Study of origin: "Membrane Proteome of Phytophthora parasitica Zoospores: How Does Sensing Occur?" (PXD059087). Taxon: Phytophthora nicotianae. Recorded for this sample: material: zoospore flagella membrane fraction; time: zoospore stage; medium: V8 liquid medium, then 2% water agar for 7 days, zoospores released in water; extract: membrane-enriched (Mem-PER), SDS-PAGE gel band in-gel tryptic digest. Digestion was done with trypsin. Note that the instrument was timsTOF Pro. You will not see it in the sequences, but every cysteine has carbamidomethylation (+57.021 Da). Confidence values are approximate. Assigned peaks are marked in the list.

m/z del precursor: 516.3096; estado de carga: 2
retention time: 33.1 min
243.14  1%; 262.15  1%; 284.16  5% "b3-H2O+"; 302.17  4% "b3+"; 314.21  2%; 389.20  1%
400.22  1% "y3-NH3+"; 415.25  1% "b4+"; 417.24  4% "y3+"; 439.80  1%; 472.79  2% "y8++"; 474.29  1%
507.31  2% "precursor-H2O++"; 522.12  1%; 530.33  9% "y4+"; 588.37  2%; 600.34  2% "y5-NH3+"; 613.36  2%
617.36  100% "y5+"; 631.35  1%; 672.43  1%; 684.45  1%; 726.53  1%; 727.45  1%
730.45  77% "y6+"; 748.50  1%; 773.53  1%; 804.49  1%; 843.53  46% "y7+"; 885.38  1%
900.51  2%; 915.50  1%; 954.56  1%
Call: STIISLIER
Probability: 70%
Next best: STLISLLER (confidence 30%)